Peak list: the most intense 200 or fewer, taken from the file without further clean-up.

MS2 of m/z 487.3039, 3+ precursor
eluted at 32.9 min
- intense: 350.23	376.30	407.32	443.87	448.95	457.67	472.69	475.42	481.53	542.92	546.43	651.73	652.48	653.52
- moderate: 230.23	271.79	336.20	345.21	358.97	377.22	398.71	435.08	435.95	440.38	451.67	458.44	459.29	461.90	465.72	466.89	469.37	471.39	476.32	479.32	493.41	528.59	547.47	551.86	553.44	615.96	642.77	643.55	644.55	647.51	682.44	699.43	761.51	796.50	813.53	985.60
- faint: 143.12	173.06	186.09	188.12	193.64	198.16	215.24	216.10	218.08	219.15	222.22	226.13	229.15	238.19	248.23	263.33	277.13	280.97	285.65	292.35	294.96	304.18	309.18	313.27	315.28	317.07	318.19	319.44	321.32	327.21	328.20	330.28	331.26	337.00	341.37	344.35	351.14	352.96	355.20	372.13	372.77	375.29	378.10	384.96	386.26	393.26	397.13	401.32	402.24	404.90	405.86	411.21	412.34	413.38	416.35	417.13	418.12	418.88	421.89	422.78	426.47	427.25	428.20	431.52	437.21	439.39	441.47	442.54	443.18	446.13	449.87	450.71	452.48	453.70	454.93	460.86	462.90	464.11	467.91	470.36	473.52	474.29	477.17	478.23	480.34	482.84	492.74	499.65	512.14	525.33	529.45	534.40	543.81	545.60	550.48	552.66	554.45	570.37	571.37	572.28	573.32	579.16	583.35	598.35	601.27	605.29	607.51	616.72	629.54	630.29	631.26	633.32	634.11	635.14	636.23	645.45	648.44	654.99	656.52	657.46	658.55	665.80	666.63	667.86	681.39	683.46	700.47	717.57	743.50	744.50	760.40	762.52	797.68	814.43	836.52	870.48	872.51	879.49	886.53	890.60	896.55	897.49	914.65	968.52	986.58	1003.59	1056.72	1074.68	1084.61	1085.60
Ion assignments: 376.30 y1 +K(tmt), 475.42 y2 +V, 546.43 y3 +A, 647.51 y4 +T, 761.51 y5 +N, 699.43 b4, 350.23 b4(2+), 813.53 b5 +N, 407.32 b5(2+), 914.65 b6 +T, 457.67 b6(2+), 985.60 b7 +A, 1084.61 b8 +V, 542.92 b8(2+), 440.38 b2-17, 553.44 b3-17, 682.44 b4-17, 448.95 b6-18(2+), 398.71 b5-18(2+) or b5-17(2+), 493.41 b7(2+) or y7-18(2+), 481.53 parent-18(3+), 377.22 y1 M+1, 441.47 b2-17 M+1, 476.32 y2 M+1, 547.47 y3 M+1, 554.45 b3-17 M+1, 648.44 y4 M+1, 683.46 b4-17 M+1, 700.47 b4 M+1, 762.52 y5 M+1, 814.43 b5 M+1, 1085.60 b8 M+1
Peptide candidates: {"(tmt)-RALENTAVK(tmt)": "99%"}
Molecular formula: C58[13C]8H116N16[15N]2O18 | Precursor error: -1.7 ppm | Intensity explained: 48% | From protein: Tripeptidyl-peptidase 2 (TPP2, P29144) | Precursor neutral mass: 1458.890 Da | Order not fixed by the main ion series: R1-E4

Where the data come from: Sample: Homo sapiens. The sample: fraction: 5. The digesting enzyme was trypsin. Spectra were acquired by CID fragmentation; the instrument was Orbitrap Fusion Lumos. Fragment masses are of low resolution, good to about 0.5 m/z.